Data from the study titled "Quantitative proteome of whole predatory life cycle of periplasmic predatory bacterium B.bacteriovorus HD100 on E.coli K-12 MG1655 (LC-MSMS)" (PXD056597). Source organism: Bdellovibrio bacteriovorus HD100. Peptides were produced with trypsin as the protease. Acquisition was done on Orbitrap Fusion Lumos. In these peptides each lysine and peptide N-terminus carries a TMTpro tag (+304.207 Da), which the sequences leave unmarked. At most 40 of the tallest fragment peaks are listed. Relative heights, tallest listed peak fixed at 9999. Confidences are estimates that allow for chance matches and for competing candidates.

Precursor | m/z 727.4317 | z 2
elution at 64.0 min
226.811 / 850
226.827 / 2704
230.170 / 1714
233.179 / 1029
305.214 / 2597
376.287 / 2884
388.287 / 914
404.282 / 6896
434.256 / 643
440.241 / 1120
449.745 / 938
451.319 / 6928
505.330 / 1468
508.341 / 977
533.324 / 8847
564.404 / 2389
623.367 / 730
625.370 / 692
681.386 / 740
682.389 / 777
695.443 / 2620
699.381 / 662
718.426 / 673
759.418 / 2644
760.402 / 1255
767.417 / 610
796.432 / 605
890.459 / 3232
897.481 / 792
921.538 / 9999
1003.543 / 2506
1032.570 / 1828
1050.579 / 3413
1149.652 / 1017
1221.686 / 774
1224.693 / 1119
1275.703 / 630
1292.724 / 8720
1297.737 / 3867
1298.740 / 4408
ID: VEPEMLK
Estimated confidence: 0.95
Elemental formula: C53[13C]14H114N10[15N]4O18S; Calculated monoisotopic mass: 1452.8507 Da; Mass error: -1.3 ppm; Bond coverage: 5 of 6; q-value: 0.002; Precursor neutral mass: 1452.849 Da; Stretches of unproven order: P3-E4
Fragment assignments:
intact tag 305.214
a1+ 376.287
b1+ 404.282
y1+ 451.319
a2+ 505.330
b2+ 533.324
y2+ 564.404
y3+ 695.443
precursor-H2O++ 718.426
b4+ 759.418
b5+ 890.459
y5+ 921.538
b6+ 1003.543
y6-H2O+ 1032.570
y6+ 1050.579